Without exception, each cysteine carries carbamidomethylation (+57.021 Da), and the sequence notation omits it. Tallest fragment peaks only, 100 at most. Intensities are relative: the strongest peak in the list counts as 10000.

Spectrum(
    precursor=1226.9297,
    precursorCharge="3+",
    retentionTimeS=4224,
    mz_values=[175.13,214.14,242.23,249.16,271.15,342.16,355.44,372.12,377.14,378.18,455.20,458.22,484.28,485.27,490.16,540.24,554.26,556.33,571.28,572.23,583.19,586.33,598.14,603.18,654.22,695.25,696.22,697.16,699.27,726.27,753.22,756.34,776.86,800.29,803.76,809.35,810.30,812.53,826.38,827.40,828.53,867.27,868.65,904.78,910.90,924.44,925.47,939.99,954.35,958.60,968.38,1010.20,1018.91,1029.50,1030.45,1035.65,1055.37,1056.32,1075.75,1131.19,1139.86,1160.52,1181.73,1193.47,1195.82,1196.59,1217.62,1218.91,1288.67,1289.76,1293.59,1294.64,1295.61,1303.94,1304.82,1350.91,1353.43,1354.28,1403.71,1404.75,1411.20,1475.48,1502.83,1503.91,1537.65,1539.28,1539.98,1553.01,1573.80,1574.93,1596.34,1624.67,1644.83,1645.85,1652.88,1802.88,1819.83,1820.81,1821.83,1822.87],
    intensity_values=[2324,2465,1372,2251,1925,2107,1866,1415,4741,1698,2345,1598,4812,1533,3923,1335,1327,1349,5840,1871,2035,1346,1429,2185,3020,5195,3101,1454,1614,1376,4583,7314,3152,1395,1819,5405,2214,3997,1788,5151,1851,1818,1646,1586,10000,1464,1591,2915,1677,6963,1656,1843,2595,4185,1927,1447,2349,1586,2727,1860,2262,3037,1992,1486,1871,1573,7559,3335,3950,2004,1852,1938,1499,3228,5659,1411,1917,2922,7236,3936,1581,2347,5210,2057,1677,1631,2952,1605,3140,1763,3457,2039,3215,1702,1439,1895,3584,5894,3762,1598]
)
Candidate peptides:
1) TM[+15.9949]QLLEELVSELQLTDPVSSGVTHMDNPPYYR (confidence 99%)
PTMs: oxidation on M2 | Precursor error: +2.2 ppm | Matched intensity: 27% | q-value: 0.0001 | Organism: Homo sapiens | Measured neutral mass: 3677.767 Da | Residues whose order the peaks leave open: T1-M2, E6-L8, V9-S10, L12-L14, P17-V18, S19-V22, T23-H24, P29-Y31
Ion assignments:
* 175.13 = y1
* 249.16 = b2
* 377.14 = b3
* 378.18 = b3 iso1
* 490.16 = b4
* 586.33 = b5-NH3
* 598.14 = y4
* 603.18 = b5
* 695.25 = y5
* 696.22 = y5 iso1
* 809.35 = y6
* 810.30 = y6 iso1
* 812.53 = y14^2
* 910.90 = y16^2
* 924.44 = y7
* 968.38 = y17^2
* 1018.91 = y18^2
* 1055.37 = y8
* 1056.32 = y8 iso1
* 1160.52 = b10
* 1193.47 = y31^3 or b22^2
* 1195.82 = y21^2
* 1293.59 = y10
* 1294.64 = y23-H2O^2
* 1353.43 = y24^2
* 1819.83 = y16

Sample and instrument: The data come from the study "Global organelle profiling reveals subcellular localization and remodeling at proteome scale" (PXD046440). The study's record names Homo sapiens and Human coronavirus OC43. The enzyme used for digestion was trypsin. Note that the data were acquired on Orbitrap Fusion Lumos with HCD fragmentation. MS2 resolution: low (0.5 m/z tolerance).